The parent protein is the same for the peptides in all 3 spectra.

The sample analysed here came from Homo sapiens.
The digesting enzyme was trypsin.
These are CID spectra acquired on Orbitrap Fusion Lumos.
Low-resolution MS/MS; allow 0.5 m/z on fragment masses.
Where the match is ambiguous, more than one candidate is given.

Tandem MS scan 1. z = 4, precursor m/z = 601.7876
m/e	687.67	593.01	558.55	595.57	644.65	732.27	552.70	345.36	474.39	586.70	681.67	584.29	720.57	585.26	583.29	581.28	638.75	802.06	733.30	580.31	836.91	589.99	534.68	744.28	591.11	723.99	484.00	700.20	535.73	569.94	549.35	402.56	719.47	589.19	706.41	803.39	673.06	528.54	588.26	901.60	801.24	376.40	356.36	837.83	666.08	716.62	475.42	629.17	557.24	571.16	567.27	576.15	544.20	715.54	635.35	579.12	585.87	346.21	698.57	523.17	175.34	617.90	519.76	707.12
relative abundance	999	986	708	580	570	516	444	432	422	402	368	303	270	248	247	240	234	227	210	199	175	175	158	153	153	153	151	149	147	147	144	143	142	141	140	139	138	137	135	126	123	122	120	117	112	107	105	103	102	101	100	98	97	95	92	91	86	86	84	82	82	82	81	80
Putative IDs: {"[+229.1629]-TTHNSAFEYGTYAEEEGLR": "99%"}
Marked peaks: y11²⁺ (644.65); y6 (732.27); y3 (345.36); y4 (474.39); y6 iso1 (733.30); b13²⁺ (836.91); y9²⁺ (534.68); y8²⁺ (484.00); y7 (803.39); b14²⁺ (901.60); y4 iso1 (475.42); y1 (175.34)

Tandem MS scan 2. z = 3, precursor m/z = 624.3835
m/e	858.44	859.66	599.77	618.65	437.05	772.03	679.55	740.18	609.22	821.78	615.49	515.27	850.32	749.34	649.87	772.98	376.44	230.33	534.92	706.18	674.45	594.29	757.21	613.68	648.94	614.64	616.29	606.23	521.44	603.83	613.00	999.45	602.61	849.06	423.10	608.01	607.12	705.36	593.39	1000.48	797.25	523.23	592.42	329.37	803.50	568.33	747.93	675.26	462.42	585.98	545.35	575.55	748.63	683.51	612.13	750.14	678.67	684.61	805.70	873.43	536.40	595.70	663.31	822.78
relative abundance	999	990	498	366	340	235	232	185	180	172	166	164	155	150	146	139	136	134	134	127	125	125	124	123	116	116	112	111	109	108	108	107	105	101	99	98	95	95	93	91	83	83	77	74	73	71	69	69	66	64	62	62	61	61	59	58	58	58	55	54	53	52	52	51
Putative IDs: {"[+229.1629]-VGEK[+229.1629]PVEVISLSR": "99%"}
Marked peaks: b7²⁺ (599.77); precursor-H2O³⁺ (618.65); b4²⁺ (437.05); y12²⁺ (772.03); b10-H2O²⁺ (740.18); b3 (515.27); b10²⁺ (749.34); b6²⁺ (534.92); y6 (674.45); b8²⁺ (648.94); y9 (999.45); b12²⁺ (849.06); b9²⁺ (705.36); y7 (803.50); y6 iso1 (675.26); y4 (462.42); b11²⁺ (805.70)

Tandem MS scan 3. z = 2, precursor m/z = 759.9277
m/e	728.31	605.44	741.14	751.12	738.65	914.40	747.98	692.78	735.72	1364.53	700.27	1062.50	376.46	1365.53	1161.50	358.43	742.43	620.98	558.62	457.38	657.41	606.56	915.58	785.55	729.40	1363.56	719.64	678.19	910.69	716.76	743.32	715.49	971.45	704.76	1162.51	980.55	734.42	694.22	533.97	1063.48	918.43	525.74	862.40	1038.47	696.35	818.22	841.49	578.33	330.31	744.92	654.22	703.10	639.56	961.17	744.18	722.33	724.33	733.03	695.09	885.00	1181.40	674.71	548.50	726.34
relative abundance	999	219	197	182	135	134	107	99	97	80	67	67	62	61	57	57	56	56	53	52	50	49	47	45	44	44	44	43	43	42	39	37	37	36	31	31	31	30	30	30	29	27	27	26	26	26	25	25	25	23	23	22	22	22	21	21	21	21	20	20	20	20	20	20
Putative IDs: {"[+229.1629]-QVTVQEGPLYR": "99%"}
Marked peaks: y5 (605.44); precursor-H2O²⁺ (751.12); b6 (914.40); y9 (1062.50); b1 (358.43); b2 (457.38); b4 (657.41); y5 iso1 (606.56); b6 iso1 (915.58); b5 (785.55); y6 (734.42); y9 iso1 (1063.48); y7 (862.40); a1 (330.31); b4-H2O (639.56); y4 (548.50)

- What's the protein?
  Immunoglobulin superfamily member 3 (IGSF3, O75054).

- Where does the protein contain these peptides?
  QVTVQEGPLYR (22-32), VGEKPVEVISLSR (188-200), TTHNSAFEYGTYAEEEGLR (733-751).

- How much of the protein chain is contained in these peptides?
  43 of 1194 residues, which is 4%.